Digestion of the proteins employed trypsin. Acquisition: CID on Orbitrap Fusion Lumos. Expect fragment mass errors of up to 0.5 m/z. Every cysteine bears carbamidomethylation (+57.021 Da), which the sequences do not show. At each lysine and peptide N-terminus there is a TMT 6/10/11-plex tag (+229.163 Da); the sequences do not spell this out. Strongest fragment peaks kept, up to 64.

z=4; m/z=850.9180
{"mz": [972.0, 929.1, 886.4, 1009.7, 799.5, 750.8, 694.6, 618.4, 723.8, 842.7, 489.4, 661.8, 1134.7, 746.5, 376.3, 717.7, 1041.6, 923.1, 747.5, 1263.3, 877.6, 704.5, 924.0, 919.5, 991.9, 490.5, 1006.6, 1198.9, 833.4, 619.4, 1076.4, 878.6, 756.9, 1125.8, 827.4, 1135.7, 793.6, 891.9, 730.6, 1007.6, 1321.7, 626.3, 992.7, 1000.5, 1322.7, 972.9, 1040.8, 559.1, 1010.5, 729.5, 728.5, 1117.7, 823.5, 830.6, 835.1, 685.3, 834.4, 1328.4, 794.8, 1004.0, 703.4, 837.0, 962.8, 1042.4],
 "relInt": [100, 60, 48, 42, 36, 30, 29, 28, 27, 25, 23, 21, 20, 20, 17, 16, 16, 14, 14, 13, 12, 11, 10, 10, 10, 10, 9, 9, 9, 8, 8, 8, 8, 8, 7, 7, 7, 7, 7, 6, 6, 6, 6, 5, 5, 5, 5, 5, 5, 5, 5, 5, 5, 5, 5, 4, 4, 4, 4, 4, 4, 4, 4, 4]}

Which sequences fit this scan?
VMETSAQSSGDHQEQHVSVQEMQELK 99%

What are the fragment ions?
376.3: y1, 489.4: y2, 490.5: y2 M+1, 618.4: y3, 619.4: y3 M+1, 694.6: b17 3+, 723.8: b18 3+, 728.5: y4-H2O, 729.5: y4-NH3, 746.5: y4, 799.5: b20 3+, 877.6: y5, 878.6: y5 M+1, 923.1: b15 2+, 991.9: b16 2+, 1006.6: y6, 1007.6: y6 M+1, 1134.7: y7, 1135.7: y7 M+1

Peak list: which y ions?
y1, y2, y3, y4, y5, y6 and y7.

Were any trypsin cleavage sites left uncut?
Zero missed sites.

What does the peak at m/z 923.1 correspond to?
Assignment for m/z 923.1: b15 2+, i.e. the first 15 residues (VMETSAQSSGDHQEQ), charge 2+.

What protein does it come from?
Nucleoprotein TPR (TPR, P12270), residues 1455 to 1480.